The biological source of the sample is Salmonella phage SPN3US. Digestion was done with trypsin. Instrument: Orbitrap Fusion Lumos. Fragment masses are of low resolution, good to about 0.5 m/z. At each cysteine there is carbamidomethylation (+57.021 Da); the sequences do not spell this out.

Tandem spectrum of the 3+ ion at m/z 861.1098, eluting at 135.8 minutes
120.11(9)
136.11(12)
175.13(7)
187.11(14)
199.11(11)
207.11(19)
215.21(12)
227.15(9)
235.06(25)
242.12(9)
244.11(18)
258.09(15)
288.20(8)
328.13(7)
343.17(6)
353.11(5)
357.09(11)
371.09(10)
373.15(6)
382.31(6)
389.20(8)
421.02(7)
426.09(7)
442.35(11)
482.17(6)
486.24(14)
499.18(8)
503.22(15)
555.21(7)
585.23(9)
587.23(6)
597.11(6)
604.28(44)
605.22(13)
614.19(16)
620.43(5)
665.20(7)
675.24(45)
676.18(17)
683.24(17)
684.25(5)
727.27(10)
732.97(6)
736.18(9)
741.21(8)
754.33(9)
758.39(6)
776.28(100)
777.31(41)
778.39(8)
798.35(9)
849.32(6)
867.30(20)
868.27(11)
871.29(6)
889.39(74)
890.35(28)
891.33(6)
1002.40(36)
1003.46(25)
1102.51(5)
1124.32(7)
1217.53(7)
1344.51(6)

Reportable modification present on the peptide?
No, none to report.

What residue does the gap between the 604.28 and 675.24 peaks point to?
It works out to 70.96, which fits alanine (A) (residue mass 71.04).

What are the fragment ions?
y1 175.13
y2 288.20
y3 389.20
y4 503.22
y5 604.28
y6 675.24
y7 776.28
y8 889.39
y9 1002.40
b2 235.06
b7 754.33
b8 867.30
b10 1124.32
b13 2+ 741.21
y3-H2O 371.09
y4-NH3 486.24
y5-NH3 587.23
y7-H2O 758.39
b6-H2O 665.20
b7-H2O 736.18
b8-H2O 849.32
a2 207.11
b6 or b12 2+ 683.24
Imm-F 120.11
Imm-Y 136.11
y5 isotope 605.22
y6 isotope 676.18
y7 isotope 777.31
b8 isotope 868.27
y8 isotope 890.35
y9 isotope 1003.46

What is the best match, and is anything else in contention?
{"AYFDGEAIQELQDVLITATNTLR": "high"}

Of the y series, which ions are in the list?
y1, y2, y3, y4, y5, y6, y7, y8 and y9.

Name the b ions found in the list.
b2, b7, b8, b10 and b13.

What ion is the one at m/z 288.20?
Assignment for m/z 288.20: y2, i.e. the last 2 residues (LR), charge 1+.